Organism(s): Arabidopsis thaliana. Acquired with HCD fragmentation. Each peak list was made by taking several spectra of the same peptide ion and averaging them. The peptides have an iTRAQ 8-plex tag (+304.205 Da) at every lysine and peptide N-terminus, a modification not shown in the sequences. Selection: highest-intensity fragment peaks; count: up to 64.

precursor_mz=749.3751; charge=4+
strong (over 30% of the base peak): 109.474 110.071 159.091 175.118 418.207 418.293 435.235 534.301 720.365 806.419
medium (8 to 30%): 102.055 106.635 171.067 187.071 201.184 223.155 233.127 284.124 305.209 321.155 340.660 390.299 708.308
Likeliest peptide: ITGDDAPGETWHIVFTTEGEVPYR
Posterior probability: 0.90
Could also be: n/a
Modified residues: only the fixed ones; Theoretical neutral mass: 2993.4714 Da; Matched intensity: 79%; Bond coverage: 6 of 23; Protein's organism: Arabidopsis thaliana
Annotation: E immonium at 102.06 | H immonium at 110.07 | W immonium at 159.09 | y1 at 175.12 | int. DA at 187.07 | int. DAP at 284.12 | tag ion at 305.21 | y2-NH3 at 321.16 | a1 at 390.30 | y3-NH3 at 418.21 | b1 at 418.29 | y3 at 435.24 | y4 at 534.30 | int. PGETWH at 708.31 | y6 at 720.37 | b5 at 806.42